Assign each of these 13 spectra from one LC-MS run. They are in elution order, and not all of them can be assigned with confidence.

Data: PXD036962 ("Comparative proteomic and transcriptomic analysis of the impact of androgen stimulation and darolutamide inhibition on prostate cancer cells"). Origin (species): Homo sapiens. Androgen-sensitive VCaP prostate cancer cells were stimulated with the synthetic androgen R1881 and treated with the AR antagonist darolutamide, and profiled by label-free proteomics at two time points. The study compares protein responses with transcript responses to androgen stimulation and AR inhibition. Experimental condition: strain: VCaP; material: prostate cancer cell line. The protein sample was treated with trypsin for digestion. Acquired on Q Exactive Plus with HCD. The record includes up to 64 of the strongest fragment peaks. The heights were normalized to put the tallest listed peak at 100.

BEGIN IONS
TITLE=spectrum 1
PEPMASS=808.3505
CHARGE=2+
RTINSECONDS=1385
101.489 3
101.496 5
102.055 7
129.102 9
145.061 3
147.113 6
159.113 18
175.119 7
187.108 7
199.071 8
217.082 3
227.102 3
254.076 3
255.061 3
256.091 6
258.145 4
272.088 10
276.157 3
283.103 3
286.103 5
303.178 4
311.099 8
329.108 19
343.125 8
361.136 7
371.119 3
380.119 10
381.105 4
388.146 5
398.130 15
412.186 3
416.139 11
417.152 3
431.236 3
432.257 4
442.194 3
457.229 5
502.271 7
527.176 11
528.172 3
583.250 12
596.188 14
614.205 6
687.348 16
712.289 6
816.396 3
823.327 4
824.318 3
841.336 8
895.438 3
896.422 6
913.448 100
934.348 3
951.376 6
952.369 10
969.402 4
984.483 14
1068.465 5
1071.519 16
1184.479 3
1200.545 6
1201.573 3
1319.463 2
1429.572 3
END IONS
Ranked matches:
1. [Formyl]-NEGSESAPEGQAQQR - 0.85
2. something else - 0.15
Identified fragments: 913.448: y8+ | 329.108: b3+ | 1071.519: y10+ | 687.348: y6+ | 398.130: b4-H2O+ | 984.483: y9+ | 527.176: b5-H2O+ | 416.139: b4+ | 272.088: b2+ | 199.071: SE-H2O internal | 311.099: b3-H2O+ | 175.119: y1+ | 102.055: imm. E | 502.271: y4+ | 361.136: GSES internal | 614.205: b6-H2O+ | 1200.545: y11+ | 896.422: y8-NH3+ | 457.229: y8++ | 388.146: a4+ | 303.178: y2+ | 816.396: y7+ | 895.438: y8-H2O+ | 255.061: b2-NH3+ | 254.076: b2-H2O+ | 145.061: GS internal | 217.082: SE internal | 431.236: y3+ | 227.102: PE internal

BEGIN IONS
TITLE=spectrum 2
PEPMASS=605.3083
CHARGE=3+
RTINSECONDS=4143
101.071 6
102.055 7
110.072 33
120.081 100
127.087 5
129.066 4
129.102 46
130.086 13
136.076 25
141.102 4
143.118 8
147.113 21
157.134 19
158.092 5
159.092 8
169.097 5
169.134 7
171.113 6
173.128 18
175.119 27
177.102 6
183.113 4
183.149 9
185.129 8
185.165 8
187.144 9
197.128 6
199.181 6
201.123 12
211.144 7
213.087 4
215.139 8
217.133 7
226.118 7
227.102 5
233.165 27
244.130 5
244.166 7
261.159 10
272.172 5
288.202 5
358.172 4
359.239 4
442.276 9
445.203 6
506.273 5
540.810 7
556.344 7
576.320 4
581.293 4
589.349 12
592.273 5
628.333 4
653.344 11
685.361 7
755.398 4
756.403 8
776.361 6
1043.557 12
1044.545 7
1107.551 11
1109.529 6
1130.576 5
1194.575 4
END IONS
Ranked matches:
1. IFNDKSPEEVFM[Oxidation]AIR picked at isotope +2 - 0.99
Identified fragments: 120.081: imm. F | 233.165: a2+ | 175.119: y1+ | 1043.557: y9-CH4SO+ | 653.344: y5+ | 1107.551: y9+ | 261.159: b2+ | 442.276: y4-CH4SO+ | 102.055: imm. E | 445.203: NDKS internal | 506.273: y4+ | 158.092: y1-NH3+ | 1130.576: y10-CH4SO+ | 288.202: y2+ | 358.172: b3-NH3+ | 1194.575: y10+ | 359.239: y3+

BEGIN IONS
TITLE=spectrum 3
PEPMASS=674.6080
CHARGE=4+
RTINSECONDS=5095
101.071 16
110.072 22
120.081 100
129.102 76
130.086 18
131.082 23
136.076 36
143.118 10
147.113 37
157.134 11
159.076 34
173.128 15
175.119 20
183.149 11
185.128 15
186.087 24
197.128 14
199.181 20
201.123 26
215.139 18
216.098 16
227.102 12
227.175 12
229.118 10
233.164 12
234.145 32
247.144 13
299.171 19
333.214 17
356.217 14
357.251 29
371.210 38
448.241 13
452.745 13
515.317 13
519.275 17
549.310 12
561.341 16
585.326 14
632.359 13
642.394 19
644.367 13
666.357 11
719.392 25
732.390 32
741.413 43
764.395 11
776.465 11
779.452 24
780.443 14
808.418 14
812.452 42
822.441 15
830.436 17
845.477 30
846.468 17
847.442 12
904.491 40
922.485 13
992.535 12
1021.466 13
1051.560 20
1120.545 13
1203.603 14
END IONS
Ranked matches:
1. TGLSQLHNALNDVKDIQQSLADVSK picked at isotope +1 - 0.98
Identified fragments: 129.102: y1-H2O+ | 147.113: y1+ | 159.076: b2+ | 234.145: y2+ | 719.392: y7+ | 131.082: a2+ | 110.072: imm. H | 299.171: NAL internal | 130.086: y1-NH3+ | 333.214: y3+ | 519.275: y5+ | 830.436: y15++ | 101.071: imm. Q | 1203.603: y11+ | 808.418: y22+++ | 632.359: y6+ | 922.485: b9+ | 448.241: y4+ | 847.442: y8+ | 666.357: y12++ | 764.395: y14-H2O++

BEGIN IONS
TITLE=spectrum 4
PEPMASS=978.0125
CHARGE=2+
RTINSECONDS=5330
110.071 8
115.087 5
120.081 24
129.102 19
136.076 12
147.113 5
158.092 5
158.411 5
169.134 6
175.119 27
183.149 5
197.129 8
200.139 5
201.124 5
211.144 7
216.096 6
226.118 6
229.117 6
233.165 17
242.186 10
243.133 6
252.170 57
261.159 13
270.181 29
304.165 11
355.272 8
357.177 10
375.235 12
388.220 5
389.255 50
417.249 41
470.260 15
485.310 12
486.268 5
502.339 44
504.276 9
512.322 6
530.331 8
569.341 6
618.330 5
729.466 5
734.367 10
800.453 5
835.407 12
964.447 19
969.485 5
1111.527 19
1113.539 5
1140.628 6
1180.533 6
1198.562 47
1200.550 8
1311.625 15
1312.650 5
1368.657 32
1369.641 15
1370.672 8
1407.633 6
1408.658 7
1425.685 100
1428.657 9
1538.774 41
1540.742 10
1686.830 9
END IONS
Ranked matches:
1. [Formyl]-KLFIGGLSFETTEESLR - 0.70
2. K[Formyl]LFIGGLSFETTEESLR - 0.15
3. something else - 0.15
Identified fragments (top candidate): 1425.685: y13+ | 252.170: b2-H2O+ | 389.255: a3+ | 1198.562: y10+ | 502.339: a4+ | 417.249: b3+ | 1538.774: y14+ | 1368.657: y12+ | 270.181: b2+ | 175.119: y1+ | 120.081: imm. F | 129.102: a1+ | 1111.527: y9+ | 964.447: y8+ | 233.165: LF-CO internal | 1311.625: y11+ | 261.159: LF internal | 835.407: y7+ | 375.235: y3+ | 242.186: a2+ | 734.367: y6+ | 504.276: y4+ | 530.331: b4+ | 1408.658: y13-NH3+ | 569.341: b5-H2O+ | 512.322: b4-H2O+ | 1180.533: y10-H2O+ | 158.092: y1-NH3+ | 486.268: y4-H2O+ | 201.124: LS internal | 969.485: precursor-NH3++

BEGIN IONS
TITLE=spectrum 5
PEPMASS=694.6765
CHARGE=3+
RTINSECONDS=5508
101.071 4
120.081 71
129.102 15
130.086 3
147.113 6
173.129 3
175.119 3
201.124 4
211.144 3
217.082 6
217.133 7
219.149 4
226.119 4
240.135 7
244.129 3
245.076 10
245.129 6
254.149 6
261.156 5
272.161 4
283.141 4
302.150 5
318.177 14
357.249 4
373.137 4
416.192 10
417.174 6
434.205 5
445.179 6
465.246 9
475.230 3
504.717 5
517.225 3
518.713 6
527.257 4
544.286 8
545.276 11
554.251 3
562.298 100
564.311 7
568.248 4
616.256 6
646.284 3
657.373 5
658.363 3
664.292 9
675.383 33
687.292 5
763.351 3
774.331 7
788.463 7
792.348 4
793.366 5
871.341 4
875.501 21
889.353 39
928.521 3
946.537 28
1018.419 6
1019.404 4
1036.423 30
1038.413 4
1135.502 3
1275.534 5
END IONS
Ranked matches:
1. DEQKDASDFVASLLPFGNK picked at isotope +1 - 0.99
Identified fragments: 562.298: y5+ | 120.081: imm. F | 889.353: b8+ | 675.383: y6+ | 1036.423: b9+ | 946.537: y9+ | 875.501: y8+ | 129.102: y1-H2O+ | 318.177: y3+ | 545.276: y5-NH3+ | 416.192: PFGN internal | 245.076: b2+ | 465.246: y4+ | 217.133: PF-CO internal | 788.463: y7+ | 774.331: b7+ | 518.713: b9++ | 147.113: y1+ | 254.149: ASL-H2O internal | 616.256: b5+ | 245.129: PF internal | 217.082: a2+ | 445.179: b8++ | 1018.419: b9-H2O+ | 687.292: b6+ | 261.156: y2+ | 302.150: PFG internal | 1275.534: b12-H2O+ | 871.341: b8-H2O+ | 568.248: b10++ | 101.071: imm. Q | 373.137: b3+ | 1019.404: b9-NH3+ | 201.124: SL internal | 272.161: ASL internal | 928.521: y9-H2O+ | 1135.502: b10+ | 658.363: y6-NH3+ | 130.086: y1-NH3+ | 173.129: SL-CO internal | 211.144: LP internal | 244.129: y2-NH3+

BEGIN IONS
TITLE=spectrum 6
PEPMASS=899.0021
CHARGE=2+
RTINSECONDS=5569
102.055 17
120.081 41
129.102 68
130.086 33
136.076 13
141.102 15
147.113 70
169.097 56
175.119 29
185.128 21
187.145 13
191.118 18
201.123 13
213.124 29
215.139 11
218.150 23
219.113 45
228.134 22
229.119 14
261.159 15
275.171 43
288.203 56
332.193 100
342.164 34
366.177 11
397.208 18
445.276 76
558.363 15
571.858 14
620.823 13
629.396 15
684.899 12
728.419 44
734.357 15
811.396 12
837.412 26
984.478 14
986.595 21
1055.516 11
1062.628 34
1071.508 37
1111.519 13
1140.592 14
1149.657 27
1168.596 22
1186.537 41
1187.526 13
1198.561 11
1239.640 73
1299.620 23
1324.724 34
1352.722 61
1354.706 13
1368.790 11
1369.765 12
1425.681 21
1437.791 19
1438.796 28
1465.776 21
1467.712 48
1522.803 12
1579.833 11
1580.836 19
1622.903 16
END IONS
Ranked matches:
1. [Formyl]-ALESPERPFLAILGGAK - 0.85
2. something else - 0.15
Identified fragments: 332.193: y4+ | 445.276: y5+ | 1239.640: b11+ | 147.113: y1+ | 129.102: y1-H2O+ | 1352.722: b12+ | 728.419: y14++ | 275.171: y3+ | 120.081: imm. F | 1324.724: a12+ | 342.164: b3+ | 130.086: y1-NH3+ | 213.124: b2+ | 1438.796: y14-NH3+ | 218.150: y2+ | 228.134: LGG internal | 1168.596: b10+ | 986.595: y10+ | 185.128: a2+ | 1580.836: b15+ isotope | 102.055: imm. E | 558.363: y6+ | 629.396: y7+ | 261.159: FL internal | 571.858: y11++ | 201.123: y2-NH3+ | 811.396: b7+ | 1522.803: b14+ | 684.899: y13++ | 1055.516: b9+ | 1579.833: b15+ | 1368.790: y13+

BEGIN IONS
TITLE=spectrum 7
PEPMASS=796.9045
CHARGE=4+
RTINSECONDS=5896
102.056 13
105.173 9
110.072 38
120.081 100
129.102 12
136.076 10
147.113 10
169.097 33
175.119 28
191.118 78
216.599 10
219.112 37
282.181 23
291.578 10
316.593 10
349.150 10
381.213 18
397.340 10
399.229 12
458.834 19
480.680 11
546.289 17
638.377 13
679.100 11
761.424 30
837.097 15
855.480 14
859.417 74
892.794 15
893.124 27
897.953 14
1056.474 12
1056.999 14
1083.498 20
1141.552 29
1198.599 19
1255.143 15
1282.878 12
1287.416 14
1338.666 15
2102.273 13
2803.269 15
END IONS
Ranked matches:
1. AFTSTPALLGLMADRLEALESHPTDELER picked at isotope +1 - 0.90
Identified fragments: 120.081: imm. F | 191.118: a2+ | 859.417: y7+ | 110.072: imm. H | 219.112: b2+ | 169.097: PA internal | 1141.552: y20++ | 175.119: y1+ | 893.124: y24+++ isotope | 282.181: PAL internal | 1083.498: y9+ | 546.289: y4+ | 892.794: y24+++ | 897.953: y15++ | 102.056: imm. E

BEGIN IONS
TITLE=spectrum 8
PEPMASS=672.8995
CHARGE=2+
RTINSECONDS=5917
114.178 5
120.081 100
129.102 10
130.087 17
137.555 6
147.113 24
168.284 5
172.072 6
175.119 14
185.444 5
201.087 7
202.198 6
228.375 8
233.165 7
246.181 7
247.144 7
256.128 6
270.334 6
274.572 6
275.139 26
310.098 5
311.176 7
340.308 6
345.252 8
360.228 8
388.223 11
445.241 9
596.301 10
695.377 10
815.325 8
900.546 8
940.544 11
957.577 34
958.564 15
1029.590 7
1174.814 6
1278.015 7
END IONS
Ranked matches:
1. [Formyl]-VFIGNLNTLVVK - 0.90
Identified fragments: 120.081: imm. F | 957.577: y9+ | 275.139: b2+ | 147.113: y1+ | 130.087: y1-NH3+ | 940.544: y9-NH3+ | 388.223: b3+ | 129.102: y1-H2O+ | 445.241: b4+ | 345.252: y3+ | 360.228: a3+ | 900.546: y8+ | 246.181: y2+ | 247.144: a2+ | 172.072: GN internal

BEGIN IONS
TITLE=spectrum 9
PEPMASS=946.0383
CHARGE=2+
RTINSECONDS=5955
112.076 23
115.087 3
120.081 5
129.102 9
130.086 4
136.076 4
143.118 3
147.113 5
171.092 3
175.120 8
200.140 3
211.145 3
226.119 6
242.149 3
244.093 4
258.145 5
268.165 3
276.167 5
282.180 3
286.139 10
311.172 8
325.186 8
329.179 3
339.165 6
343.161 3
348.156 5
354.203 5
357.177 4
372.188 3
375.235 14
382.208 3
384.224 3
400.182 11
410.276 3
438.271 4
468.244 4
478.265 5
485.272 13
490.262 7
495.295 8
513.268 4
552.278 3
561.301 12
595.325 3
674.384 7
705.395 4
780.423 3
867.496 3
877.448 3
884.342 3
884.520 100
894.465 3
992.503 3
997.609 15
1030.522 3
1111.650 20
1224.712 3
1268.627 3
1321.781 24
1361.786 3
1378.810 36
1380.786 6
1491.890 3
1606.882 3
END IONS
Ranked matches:
1. [Formyl]-KEGGLGPLNIPLLADVTR - 0.45
2. K[Formyl]EGGLGPLNIPLLADVTR - 0.30
3. something else - 0.25
Identified fragments (top candidate): 884.520: y8+ | 1378.810: y13+ | 1321.781: y12+ | 1111.650: y10+ | 997.609: y9+ | 375.235: y3+ | 485.272: a5+ | 561.301: y5+ | 400.182: b4+ | 286.139: b2+ | 129.102: a1+ | 325.186: PLN internal | 175.120: y1+ | 490.262: y4+ | 674.384: y6+ | 258.145: a2+ | 276.167: y2+ | 357.177: EGGL internal | 513.268: b5+ | 438.271: PLNI internal | 244.093: EGG internal | 343.161: b3+ | 372.188: a4+ | 1491.890: y14+ | 552.278: b6-H2O+ | 211.145: PL internal | 268.165: LGP internal | 867.496: y8-NH3+ | 1361.786: y13-NH3+ | 894.465: b9+ | 780.423: b8+ | 877.448: b9-NH3+ | 382.208: GPLN internal

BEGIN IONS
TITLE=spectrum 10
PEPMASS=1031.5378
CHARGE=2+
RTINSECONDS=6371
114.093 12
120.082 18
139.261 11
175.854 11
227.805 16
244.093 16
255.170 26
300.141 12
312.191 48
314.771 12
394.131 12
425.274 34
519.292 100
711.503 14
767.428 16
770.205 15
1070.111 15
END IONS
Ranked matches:
1. [Formyl]-IIGLDQVAGM[Oxidation]SETALPGAFK - 0.40
2. something else - 0.60
Identified fragments: 519.292: y5+ | 312.191: b3+ | 425.274: b4+ | 255.170: b2+ | 120.082: imm. F | 244.093: DQ internal | 767.428: b7+ | 114.093: a1+

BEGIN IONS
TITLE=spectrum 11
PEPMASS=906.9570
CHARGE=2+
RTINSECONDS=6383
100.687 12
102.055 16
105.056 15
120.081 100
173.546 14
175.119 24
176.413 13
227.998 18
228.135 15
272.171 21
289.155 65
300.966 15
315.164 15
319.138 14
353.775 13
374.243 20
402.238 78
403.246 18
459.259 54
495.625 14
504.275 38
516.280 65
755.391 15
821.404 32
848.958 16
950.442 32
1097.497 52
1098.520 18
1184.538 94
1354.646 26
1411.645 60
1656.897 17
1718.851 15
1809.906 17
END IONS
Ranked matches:
1. [Formyl]-LFIGGLSFETTDESLR - 0.90
Identified fragments: 120.081: imm. F | 1184.538: y10+ | 402.238: b3+ | 516.280: b5+ | 289.155: b2+ | 459.259: b4+ | 1097.497: y9+ | 504.275: y4+ | 821.404: y7+ | 950.442: y8+ | 1354.646: y12+ | 175.119: y1+ | 374.243: a3+ | 102.055: imm. E | 228.135: IGG internal | 315.164: GGLS internal

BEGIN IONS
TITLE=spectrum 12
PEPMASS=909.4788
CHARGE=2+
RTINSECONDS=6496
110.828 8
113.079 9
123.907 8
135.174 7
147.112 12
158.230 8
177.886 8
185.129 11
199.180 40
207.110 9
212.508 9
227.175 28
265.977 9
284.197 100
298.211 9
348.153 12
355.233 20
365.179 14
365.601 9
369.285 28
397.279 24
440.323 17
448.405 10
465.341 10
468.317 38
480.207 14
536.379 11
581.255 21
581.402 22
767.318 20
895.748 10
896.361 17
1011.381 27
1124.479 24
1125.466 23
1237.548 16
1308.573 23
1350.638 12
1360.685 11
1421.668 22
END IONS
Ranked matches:
1. ILGILALIDEGETDW[Dioxidation]K - 0.90
Identified fragments: 284.197: b3+ | 199.180: a2+ | 369.285: a4+ | 227.175: b2+ | 1011.381: y8+ | 1124.479: y9+ | 397.279: b4+ | 1308.573: y11+ | 1421.668: y12+ | 581.402: b6+ | 581.255: y4+ | 355.233: GILA internal | 767.318: y6+ | 896.361: y7+ | 1237.548: y10+ | 480.207: y3+ | 365.179: y2+ | 348.153: y2-NH3+ | 147.112: y1+ | 185.129: LA internal | 298.211: ILA internal

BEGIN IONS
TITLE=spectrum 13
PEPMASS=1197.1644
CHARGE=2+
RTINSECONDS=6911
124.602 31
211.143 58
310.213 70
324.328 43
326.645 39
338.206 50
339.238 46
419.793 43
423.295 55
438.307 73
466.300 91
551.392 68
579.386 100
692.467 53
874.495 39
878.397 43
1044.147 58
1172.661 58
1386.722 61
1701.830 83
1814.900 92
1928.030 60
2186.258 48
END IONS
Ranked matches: unidentified